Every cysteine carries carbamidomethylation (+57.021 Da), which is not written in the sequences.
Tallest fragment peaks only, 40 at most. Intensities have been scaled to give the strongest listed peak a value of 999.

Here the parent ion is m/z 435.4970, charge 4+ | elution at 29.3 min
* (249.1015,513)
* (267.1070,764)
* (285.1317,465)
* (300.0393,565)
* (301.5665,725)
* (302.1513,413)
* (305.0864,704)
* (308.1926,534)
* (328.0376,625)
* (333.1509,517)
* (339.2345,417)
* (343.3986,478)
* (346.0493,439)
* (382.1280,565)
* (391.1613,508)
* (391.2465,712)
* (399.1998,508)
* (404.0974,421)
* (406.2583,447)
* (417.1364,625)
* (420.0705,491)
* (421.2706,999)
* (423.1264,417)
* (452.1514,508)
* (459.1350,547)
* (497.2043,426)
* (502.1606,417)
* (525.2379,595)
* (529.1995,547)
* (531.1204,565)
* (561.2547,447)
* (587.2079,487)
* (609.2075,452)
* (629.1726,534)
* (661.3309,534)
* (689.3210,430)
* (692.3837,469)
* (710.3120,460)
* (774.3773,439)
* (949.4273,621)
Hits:
* KLPPLLKPYEEHFK - 60%
Neutral mass: 1737.959 Da
Peak annotations:
339.23  b3
689.32  y5
949.43  y7

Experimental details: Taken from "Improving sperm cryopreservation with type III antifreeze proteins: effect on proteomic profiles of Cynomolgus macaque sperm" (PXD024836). The sample: organism: Macaca fascicularis; material: sperm. Enzymatic digestion was performed using trypsin. What were the spectra measured on? timsTOF Pro.